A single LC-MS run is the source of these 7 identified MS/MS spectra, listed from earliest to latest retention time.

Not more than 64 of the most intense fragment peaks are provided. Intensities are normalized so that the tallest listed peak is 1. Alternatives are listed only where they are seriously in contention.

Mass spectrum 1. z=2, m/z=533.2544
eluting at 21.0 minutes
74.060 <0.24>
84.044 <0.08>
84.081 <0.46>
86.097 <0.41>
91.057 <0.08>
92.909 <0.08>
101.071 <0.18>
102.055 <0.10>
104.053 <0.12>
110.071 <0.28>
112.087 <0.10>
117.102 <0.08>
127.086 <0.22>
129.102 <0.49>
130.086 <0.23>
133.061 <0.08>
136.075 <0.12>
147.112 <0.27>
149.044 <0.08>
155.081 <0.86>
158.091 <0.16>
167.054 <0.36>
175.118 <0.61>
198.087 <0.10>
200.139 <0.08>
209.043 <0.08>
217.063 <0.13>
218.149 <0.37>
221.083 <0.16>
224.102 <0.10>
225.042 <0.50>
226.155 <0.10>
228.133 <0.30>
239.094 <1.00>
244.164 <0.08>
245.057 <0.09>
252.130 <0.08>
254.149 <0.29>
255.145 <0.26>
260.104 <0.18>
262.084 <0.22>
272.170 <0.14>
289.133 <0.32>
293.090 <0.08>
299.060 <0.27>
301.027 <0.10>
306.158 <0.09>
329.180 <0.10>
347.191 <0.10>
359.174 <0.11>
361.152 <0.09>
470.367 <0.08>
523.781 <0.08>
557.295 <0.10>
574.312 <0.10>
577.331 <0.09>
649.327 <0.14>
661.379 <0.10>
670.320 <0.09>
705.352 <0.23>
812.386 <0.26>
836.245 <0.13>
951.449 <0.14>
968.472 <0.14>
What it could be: {"M[Oxidation]NVMQVEAK": "99%"}
PTMs: oxidation on M1 | Calculated monoisotopic mass: 1064.4995 Da | Intensity explained: 27%
Explained peaks: y1 at 147.112, y2 at 218.149, y3 at 347.191, y5 at 574.312, y6 at 705.352, b2 at 262.084, b3 at 361.152, y1-H2O at 129.102, y1-NH3 at 130.086, y2-H2O at 200.139, y3-H2O at 329.180, y5-NH3 at 557.295, b2-CH4SO at 198.087, b2-NH3 at 245.057, imm E-H2O at 84.044, imm K-NH3 at 84.081, imm Q at 101.071, imm E at 102.055, imm M at 104.053

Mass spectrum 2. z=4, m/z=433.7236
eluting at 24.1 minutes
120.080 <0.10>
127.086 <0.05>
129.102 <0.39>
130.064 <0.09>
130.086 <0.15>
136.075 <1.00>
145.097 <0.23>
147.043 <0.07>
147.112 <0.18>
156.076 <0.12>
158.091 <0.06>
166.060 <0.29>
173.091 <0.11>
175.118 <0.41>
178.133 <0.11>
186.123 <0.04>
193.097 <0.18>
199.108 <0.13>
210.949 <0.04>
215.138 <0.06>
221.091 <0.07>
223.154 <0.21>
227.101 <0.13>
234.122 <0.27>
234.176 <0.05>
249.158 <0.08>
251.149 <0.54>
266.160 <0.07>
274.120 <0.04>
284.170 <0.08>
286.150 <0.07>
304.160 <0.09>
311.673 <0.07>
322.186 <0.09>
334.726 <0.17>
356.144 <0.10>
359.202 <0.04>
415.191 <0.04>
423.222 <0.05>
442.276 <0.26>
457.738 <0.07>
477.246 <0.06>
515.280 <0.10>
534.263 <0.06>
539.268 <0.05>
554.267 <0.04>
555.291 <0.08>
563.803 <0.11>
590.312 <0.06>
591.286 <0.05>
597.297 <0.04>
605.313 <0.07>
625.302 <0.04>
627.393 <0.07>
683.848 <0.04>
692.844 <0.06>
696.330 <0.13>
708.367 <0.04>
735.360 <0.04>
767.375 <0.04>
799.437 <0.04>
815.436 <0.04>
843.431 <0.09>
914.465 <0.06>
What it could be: {"LHPEEPPRESYLHK": "99%"}
PTMs: none | Calculated monoisotopic mass: 1730.8740 Da | Intensity explained: 42%
Explained peaks: y1 at 147.112, y2 at 284.170, y8(2+) at 515.280, y9(2+) at 563.803, y11(2+) at 692.844, b2 at 251.149, b4 at 477.246, y1-H2O at 129.102, y1-NH3 at 130.086, y2-H2O at 266.160, y7-H2O(2+) at 457.738, y9-NH3(2+) at 555.291, b9-H2O(2+) at 534.263, a2 at 223.154, internal-PEE at 356.144, imm Y at 136.075
Likely also present: YGYDGDGKPAVR (3+, m/z 433.21): y1 at 175.118, b2 at 221.091, y4 at 442.276, y6 at 627.393, y8 at 799.437, y9 at 914.465

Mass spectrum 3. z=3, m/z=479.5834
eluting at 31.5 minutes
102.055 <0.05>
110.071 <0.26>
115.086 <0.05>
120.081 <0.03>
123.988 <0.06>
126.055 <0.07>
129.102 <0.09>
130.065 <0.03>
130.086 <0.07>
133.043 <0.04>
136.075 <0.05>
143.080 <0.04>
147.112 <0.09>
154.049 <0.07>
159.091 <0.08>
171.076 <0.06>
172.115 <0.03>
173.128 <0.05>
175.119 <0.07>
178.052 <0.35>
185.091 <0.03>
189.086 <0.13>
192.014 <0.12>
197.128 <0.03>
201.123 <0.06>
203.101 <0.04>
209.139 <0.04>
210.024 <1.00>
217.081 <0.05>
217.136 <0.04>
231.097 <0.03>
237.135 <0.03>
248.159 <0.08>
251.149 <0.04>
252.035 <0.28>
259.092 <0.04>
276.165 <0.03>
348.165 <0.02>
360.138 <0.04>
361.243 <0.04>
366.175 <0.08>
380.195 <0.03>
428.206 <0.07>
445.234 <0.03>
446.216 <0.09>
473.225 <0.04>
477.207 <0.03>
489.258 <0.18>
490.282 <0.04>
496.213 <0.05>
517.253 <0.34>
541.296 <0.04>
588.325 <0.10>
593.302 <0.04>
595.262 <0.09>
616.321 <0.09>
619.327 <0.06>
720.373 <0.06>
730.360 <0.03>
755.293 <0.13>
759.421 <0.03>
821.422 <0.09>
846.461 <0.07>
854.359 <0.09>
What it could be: {"RGMTAVTTEELTK": "99%"}
PTMs: none | Calculated monoisotopic mass: 1435.7341 Da | Intensity explained: 29%
Explained peaks: y1 at 147.112, y2 at 248.159, y3 at 361.243, y4 at 490.282, y5 at 619.327, y6 at 720.373, y7 at 821.422, b4 at 446.216, b5 at 517.253, b6 at 616.321, y1-H2O at 129.102, y1-NH3 at 130.086, y4-NH3(2+) at 237.135, b4-H2O at 428.206, a5 at 489.258, a6 at 588.325, internal-TEE at 360.138, internal-TEEL at 473.225, imm E at 102.055

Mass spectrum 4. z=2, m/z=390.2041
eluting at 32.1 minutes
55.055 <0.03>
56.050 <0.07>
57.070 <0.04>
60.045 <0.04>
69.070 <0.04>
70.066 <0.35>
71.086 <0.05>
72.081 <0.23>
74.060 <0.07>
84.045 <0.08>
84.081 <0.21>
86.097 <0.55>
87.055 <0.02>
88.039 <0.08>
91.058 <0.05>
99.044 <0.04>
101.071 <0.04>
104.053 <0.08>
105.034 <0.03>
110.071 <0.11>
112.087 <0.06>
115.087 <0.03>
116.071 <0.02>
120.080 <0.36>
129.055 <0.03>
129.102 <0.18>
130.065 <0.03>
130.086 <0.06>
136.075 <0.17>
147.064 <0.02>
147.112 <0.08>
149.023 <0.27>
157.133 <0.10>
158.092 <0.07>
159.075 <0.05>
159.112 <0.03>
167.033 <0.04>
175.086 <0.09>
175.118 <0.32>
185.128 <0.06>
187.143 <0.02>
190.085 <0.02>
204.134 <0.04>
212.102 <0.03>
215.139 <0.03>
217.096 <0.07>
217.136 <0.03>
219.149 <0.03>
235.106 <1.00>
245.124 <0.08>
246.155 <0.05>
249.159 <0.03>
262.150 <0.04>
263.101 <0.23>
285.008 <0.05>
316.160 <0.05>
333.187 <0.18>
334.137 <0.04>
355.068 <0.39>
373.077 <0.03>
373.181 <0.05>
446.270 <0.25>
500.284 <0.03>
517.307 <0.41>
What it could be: {"DFALASR": "98%"}
PTMs: none | Calculated monoisotopic mass: 778.3974 Da | Intensity explained: 53%
Explained peaks: y1 at 175.118, y2 at 262.150, y3 at 333.187, y4 at 446.270, y5 at 517.307, b2 at 263.101, b3 at 334.137, y1-NH3 at 158.092, y2-NH3 at 245.124, y3-NH3 at 316.160, y5-NH3 at 500.284, a1 at 88.039, a2 at 235.106, internal-AL-CO at 157.133, internal-AS at 159.075, internal-AL at 185.128, imm S at 60.045, imm L/I at 86.097, imm R-NH3 at 112.087, imm F at 120.080

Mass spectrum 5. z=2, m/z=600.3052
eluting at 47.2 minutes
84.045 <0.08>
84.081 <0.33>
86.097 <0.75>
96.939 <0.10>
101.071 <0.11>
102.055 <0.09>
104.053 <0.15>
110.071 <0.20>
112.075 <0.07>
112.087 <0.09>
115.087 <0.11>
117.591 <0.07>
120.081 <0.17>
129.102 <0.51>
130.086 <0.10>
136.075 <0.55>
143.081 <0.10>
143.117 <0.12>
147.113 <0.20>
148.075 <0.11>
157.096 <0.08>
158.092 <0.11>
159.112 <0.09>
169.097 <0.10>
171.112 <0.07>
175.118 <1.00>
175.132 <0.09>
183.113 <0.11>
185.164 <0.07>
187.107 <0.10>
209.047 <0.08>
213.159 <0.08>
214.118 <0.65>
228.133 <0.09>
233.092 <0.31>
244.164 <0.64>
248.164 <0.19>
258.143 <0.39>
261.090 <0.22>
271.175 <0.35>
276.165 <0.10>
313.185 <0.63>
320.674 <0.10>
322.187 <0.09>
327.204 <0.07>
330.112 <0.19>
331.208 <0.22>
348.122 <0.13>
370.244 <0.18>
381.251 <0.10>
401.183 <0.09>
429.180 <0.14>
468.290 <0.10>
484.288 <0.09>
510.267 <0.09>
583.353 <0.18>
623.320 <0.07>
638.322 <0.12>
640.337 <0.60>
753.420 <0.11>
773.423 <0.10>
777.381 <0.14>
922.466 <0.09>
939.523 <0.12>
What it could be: {"MESVIPPDVGR": "99%"}
PTMs: none | Calculated monoisotopic mass: 1198.6016 Da | Intensity explained: 35%
Explained peaks: y1 at 175.118, y3 at 331.208, y6 at 640.337, y6(2+) at 320.674, y7 at 753.420, y9 at 939.523, b2 at 261.090, b3 at 348.122, y1-NH3 at 158.092, y6-NH3 at 623.320, b3-H2O at 330.112, b4-H2O at 429.180, a2 at 233.092, imm E-H2O at 84.045, imm L/I at 86.097, imm E at 102.055, imm M at 104.053, imm R-NH3 at 112.087

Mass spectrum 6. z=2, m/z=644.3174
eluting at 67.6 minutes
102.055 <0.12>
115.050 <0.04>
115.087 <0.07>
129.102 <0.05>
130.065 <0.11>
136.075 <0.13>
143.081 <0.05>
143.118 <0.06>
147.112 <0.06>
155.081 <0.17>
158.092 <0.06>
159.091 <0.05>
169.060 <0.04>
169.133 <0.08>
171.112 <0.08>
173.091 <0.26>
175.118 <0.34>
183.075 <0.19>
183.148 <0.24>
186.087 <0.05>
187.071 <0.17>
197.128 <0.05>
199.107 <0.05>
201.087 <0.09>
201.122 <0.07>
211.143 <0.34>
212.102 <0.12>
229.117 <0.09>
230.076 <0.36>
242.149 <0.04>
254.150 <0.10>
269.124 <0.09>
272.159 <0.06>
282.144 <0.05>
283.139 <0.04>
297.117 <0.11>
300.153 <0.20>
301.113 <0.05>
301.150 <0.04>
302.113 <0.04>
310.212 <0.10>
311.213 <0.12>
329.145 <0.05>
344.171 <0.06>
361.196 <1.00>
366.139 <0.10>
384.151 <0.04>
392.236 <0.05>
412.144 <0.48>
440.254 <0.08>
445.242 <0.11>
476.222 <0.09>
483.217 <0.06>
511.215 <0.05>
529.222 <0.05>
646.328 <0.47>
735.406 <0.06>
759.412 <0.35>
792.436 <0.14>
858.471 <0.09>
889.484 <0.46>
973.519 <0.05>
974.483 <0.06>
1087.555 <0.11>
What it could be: {"EAGGDVIGIDWR": "99%"}
PTMs: none | Calculated monoisotopic mass: 1286.6255 Da | Intensity explained: 57%
Explained peaks: y1 at 175.118, y2 at 361.196, y3 at 476.222, y5 at 646.328, y6 at 759.412, y7 at 858.471, y8 at 973.519, y10 at 1087.555, b2 at 201.087, b6 at 529.222, y1-NH3 at 158.092, y2-NH3 at 344.171, b2-H2O at 183.075, b4-H2O at 297.117, b5-H2O at 412.144, b6-H2O at 511.215, a1 at 102.055, a2 at 173.091, internal-GG at 115.050, internal-IG-CO at 143.118, internal-IG at 171.112, internal-AGG at 186.087, internal-ID-CO at 201.122, internal-ID at 229.117, internal-GGD at 230.076, internal-AGGD at 301.113, internal-DW at 302.113, internal-GGDV at 329.145, imm W at 159.091

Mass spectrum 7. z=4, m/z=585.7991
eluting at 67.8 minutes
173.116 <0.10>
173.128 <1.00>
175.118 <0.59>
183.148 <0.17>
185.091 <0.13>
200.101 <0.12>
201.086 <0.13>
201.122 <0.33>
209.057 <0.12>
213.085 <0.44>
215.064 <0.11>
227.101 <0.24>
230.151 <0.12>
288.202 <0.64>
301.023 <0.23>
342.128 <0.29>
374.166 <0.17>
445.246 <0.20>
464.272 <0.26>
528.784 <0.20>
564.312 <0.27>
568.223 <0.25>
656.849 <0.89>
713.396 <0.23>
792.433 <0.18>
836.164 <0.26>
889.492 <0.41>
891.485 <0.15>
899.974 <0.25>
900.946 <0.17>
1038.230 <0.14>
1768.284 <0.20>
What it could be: {"TVPDEPEFIGQAEASRPVEIR": "90%"}
PTMs: none | Calculated monoisotopic mass: 2339.1757 Da | Intensity explained: 70%
Explained peaks: y1 at 175.118, y2 at 288.202, y8(2+) at 464.272, y9(2+) at 528.784, y10(2+) at 564.312, y12(2+) at 656.849, y13(2+) at 713.396, y16(2+) at 899.974, b2 at 201.122, a2 at 173.128, internal-PD-CO at 185.091, internal-QA at 200.101, internal-AE at 201.086, internal-PD at 213.085, internal-EP at 227.101, internal-PDE at 342.128, internal-PDEPE at 568.223

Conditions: The sample originates from Nitrospira moscoviensis. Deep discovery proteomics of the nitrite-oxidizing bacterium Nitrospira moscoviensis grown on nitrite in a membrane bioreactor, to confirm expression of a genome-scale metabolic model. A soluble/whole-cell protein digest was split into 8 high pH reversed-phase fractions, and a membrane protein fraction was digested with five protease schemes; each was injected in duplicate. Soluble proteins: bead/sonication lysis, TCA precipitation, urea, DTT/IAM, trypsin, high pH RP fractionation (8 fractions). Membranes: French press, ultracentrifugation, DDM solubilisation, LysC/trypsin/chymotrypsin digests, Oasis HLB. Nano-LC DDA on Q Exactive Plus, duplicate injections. Digested with trypsin.